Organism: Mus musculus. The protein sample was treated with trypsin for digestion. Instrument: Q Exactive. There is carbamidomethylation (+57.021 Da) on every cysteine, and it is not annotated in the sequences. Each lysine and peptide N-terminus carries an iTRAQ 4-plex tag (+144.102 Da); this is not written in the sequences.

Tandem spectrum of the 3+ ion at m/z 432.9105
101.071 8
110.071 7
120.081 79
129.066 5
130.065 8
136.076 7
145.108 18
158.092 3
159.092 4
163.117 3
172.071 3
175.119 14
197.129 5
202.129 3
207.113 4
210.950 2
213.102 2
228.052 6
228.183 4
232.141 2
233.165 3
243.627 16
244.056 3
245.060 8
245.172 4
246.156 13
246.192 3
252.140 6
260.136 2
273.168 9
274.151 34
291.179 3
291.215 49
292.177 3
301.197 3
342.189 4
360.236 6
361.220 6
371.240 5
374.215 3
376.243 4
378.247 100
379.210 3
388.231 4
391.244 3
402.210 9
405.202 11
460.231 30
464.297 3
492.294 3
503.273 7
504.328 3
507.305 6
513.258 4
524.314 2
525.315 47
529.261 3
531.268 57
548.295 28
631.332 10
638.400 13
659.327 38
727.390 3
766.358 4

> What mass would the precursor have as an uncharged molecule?
That works out to 1295.710 Da: (m/z − 1.00728) × 3.

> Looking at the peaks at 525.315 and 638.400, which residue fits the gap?
A difference of 113.085 is observed; it matches leucine or isoleucine (L/I), residue mass 113.084.

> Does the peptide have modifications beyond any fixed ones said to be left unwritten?
Negative.

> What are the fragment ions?
| m/z | ion |
|---|---|
| 291.215 | y1 +K |
| 378.247 | y2 +S |
| 525.315 | y3 +F |
| 638.400 | y4 +I |
| 274.151 | b1 +E |
| 460.231 | b2 +W |
| 531.268 | b3 +A |
| 659.327 | b4 +Q |
| 360.236 | y2-18 |
| 361.220 | y2-17 |
| 507.305 | y3-18 |
| 513.258 | b3-18 |
| 246.156 | a1 |
| 503.273 | a3 |
| 631.332 | a4 |
| 101.071 | immonium Q |
| 120.081 | immonium F |
| 159.092 | immonium W |
| 145.108 | intact tag |

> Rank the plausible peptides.
  EWAQIFSK (firm, 99%)

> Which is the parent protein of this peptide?
Phospholipase B-like 1 (Plbd1, Q8VCI0), residues 339 to 346.

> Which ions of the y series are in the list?
y1, y2, y3 and y4.